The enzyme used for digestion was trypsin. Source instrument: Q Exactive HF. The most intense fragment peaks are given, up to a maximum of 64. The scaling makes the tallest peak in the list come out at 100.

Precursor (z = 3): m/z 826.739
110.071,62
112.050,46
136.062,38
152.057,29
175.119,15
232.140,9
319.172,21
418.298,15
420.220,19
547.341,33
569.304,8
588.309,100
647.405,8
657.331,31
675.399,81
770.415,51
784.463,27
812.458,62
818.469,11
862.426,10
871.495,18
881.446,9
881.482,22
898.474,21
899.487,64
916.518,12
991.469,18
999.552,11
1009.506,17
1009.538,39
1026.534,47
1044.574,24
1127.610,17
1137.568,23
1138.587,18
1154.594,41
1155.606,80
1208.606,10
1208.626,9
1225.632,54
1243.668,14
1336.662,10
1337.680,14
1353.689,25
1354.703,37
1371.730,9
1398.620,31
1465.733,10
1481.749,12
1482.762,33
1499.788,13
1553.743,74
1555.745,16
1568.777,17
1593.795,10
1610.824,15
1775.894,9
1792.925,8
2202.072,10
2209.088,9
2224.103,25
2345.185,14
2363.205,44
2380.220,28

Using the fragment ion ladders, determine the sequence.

Neutral precursor mass: 2477.195 Da, from m/z 826.739 at charge 3+.

y series, reading in from the C-terminus, initial value water plus a proton (19.018):
y1 175.119: +156.101 = R
y2 232.140: +57.021 = G
y3 319.172: +87.032 = S
y4 420.220: +101.048 = T
y6 588.309: +168.089 = a gap that fits A + P (order open)
Remainder from the last y ion to MH+: 1889.89 = unidentified residues

Start at 1.007 (a proton) and follow the b series from the N-terminus:
b1 418.298: +417.291 = L/I with the terminal +304.21
b2 547.341: +129.043 = E
b3 675.399: +128.058 = Q
b4 812.458: +137.059 = H
b5 899.487: +87.029 = S
b7 1155.606: +256.119 = possibly Q + Q
b9 1354.703: +199.097 = a gap that fits A + Q (order open)
b10 1482.762: +128.059 = Q
b11 1610.824: +128.062 = Q

Across the two ladders, b 1610.824 to the complement of y 588.309: 280.08 = unidentified residues

Combined: (tmtpro)-LEQHS(256.119 Da)(199.097 Da)QQ(280.08 Da)(168.089 Da)TSGR. These steps give only the mass of each gap. L stands for leucine or isoleucine, which have the same mass.

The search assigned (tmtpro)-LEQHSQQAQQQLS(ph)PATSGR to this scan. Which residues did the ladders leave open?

QQ accounts for the 256.119 gap (calc. 256.117).
AQ accounts for the 199.097 gap (calc. 199.096).
LS(ph) accounts for the 280.08 gap (calc. 280.082).
PA accounts for the 168.089 gap (calc. 168.090).
Total: 2477.198 Da calculated, 2477.195 Da from the precursor.

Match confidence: almost certain, 99%
Ion assignments:
- 110.071: immonium H
- 175.119: y1
- 232.140: y2
- 319.172: y3
- 418.298: b1
- 420.220: y4
- 547.341: b2
- 569.304: b7-H2O^2+
- 588.309: y6
- 647.405: a3
- 657.331: y7-H3PO4
- 675.399: b3
- 770.415: y8-H3PO4
- 784.463: a4
- 812.458: b4
- 871.495: a5
- 881.482: b5-H2O
- 898.474: y9-H3PO4
- 899.487: b5
- 1009.538: b6-H2O
- 1026.534: y10-H3PO4
- 1127.610: a7
- 1138.587: b7-NH3
- 1154.594: y11-H3PO4
- 1155.606: b7
- 1208.626: b8-H2O
- 1225.632: y12-H3PO4
- 1337.680: b9-NH3
- 1353.689: y13-H3PO4
- 1354.703: b9
- 1465.733: b10-NH3
- 1481.749: y14-H3PO4
- 1482.762: b10
- 1568.777: y15-H3PO4
- 1593.795: b11-NH3
- 1610.824: b11
- 1792.925: b13-H3PO4